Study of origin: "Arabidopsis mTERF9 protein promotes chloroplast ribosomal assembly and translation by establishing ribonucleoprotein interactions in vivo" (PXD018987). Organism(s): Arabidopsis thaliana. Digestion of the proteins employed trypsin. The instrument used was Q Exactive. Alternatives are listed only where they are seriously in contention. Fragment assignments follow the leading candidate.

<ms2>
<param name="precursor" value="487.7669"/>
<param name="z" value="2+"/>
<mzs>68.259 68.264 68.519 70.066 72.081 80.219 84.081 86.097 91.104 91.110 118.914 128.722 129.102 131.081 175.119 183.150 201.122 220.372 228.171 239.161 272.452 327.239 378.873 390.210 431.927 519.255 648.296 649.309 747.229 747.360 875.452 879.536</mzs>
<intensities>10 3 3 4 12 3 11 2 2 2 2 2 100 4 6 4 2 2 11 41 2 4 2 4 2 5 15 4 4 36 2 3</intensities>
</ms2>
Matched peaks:
m/z 175.119: y1+
m/z 390.210: y3+
m/z 519.255: y4+
m/z 648.296: y5+
m/z 747.360: y6+
m/z 875.452: y7+
m/z 228.171: b2+
m/z 327.239: b3+
m/z 72.081: Imm-V
m/z 84.081: Imm-K-NH3
Rank 1: VKVEENTR
P(correct): 99%
Mods: none
Mass error: -0.0 ppm
Bond coverage: 6 of 7
Stretches of unproven order: N6-T7